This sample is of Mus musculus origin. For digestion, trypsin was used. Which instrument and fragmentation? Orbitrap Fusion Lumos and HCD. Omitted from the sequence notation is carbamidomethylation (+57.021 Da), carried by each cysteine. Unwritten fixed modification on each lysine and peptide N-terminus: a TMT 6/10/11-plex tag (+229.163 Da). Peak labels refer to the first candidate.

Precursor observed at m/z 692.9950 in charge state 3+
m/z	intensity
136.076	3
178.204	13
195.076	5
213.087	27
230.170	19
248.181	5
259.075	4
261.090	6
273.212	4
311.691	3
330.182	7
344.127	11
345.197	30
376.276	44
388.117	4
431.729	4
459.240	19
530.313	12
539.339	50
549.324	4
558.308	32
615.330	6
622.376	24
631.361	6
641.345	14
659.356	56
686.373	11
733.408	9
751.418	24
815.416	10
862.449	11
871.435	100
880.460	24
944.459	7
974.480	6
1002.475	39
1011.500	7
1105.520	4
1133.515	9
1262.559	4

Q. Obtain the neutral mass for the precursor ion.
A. Taking the proton mass 1.00728 off the m/z and then multiplying by 3 gives 2075.963 Da.

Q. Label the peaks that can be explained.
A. 136.076 [Imm-Y], 213.087 [int(PD)], 230.170 [whole tag], 261.090 [int(ME)], 344.127 [int(PDM)], 345.197 [b1], 376.276 [y1], 459.240 [b2], 530.313 [a3], 539.339 [y2], 558.308 [b3], 622.376 [y3-CH4SO], 631.361 [a4], 641.345 [b4-H2O], 659.356 [b4], 686.373 [y3], 751.418 [y4-CH4SO], 815.416 [y4], 871.435 [b6], 880.460 [y5-CH4SO], 944.459 [y5], 974.480 [a7], 1002.475 [b7], 1011.500 [y6-CH4SO], 1105.520 [a8], 1133.515 [b8], 1262.559 [b9]

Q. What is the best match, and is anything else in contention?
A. N[+0.9840]NVTPDMMEEM[+15.9949]YK
Estimated confidence: 98%
Other contenders: none

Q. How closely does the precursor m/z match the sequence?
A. That is an error of +0.6 ppm, since the calculated m/z is 692.9946.